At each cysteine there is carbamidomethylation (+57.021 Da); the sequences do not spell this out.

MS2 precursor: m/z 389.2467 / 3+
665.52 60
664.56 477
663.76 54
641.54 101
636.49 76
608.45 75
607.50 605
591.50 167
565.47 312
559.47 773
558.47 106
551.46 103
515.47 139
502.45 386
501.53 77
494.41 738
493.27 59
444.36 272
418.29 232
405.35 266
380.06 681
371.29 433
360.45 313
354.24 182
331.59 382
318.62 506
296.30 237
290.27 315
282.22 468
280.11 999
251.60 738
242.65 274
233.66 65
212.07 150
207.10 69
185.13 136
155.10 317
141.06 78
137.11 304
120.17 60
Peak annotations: {"559.47": "y6", "251.60": "y5^2+", "494.41": "b4", "607.50": "b5", "664.56": "b6", "502.45": "y5", "155.10": "y1", "405.35": "y4", "608.45": "b5 isotope", "665.52": "b6 isotope"}
Shortlist:
1. IR(+10)DVIGPGGK(+8)K(+8) (0.99)
Mods: a heavy SILAC label on R2, a heavy SILAC label on K10 and a heavy SILAC label on K11
Explained intensity: 38%
Protein match: Polyribonucleotide nucleotidyltransferase (pnp, A6QGH3)
Order not shown by the fragments: I1-V4, G8-K10

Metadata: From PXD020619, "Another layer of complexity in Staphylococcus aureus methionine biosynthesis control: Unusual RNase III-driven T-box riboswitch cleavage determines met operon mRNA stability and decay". This one is from Staphylococcus aureus subsp. aureus str. Newman. Digested with trypsin. Fragments were measured at unit resolution, so match them within 0.5 m/z.